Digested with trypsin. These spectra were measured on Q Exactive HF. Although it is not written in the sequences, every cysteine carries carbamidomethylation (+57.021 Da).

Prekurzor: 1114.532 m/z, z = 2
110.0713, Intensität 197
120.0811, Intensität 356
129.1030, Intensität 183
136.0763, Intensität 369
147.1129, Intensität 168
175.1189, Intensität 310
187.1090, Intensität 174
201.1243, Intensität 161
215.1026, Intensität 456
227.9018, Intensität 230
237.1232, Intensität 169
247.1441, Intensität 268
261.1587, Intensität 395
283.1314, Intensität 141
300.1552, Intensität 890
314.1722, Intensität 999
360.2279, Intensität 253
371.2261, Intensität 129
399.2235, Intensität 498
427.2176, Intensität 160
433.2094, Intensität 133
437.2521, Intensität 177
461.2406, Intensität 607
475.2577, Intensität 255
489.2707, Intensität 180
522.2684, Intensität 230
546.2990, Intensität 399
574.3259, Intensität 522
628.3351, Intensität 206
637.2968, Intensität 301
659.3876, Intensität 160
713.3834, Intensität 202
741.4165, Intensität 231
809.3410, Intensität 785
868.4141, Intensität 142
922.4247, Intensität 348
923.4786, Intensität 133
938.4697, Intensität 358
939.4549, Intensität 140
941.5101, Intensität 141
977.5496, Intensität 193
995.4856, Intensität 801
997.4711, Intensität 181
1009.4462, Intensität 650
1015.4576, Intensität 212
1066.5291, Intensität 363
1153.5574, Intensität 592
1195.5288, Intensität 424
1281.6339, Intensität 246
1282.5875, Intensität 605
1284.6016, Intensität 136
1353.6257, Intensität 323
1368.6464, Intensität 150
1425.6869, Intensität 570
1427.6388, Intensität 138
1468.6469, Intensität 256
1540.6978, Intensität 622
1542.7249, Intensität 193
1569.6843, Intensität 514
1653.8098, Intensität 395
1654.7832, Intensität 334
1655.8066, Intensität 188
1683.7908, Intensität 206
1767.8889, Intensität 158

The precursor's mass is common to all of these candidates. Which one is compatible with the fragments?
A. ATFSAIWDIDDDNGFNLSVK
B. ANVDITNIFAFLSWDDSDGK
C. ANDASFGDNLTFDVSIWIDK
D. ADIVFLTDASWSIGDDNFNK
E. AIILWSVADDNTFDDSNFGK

Answer: D

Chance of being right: 0.99
Marked peaks:
imm F: 120.08
y(1)-H2O+: 129.10
y(1)+: 147.11
y(2)+: 261.16
b(3)+: 300.16
int(IVF): 360.23
b(4)+: 399.22
int(DIVF): 475.26
y(4)+: 522.27
b(5)+: 546.30
y(5)+: 637.30
b(6)+: 659.39
y(7)+: 809.34
y(8)+: 922.42
y(9)+: 1009.45
y(10)+: 1195.53
y(11)+: 1282.59
y(12)+: 1353.63
y(13)+: 1468.65
y(14)+: 1569.68
Probably mixed in: DVVFLIDGSQSAGPEFQYVR, charge 2, m/z 1114.06; its peaks: y(1)+ 175.12, b(2)+ 215.10, b(3)+ 314.17, y(3)+ 437.25, b(4)+ 461.24, b(5)+ 574.33, y(7)+ 938.47, y(9)+ 1066.53, y(13)+ 1425.69, y(14)+ 1540.70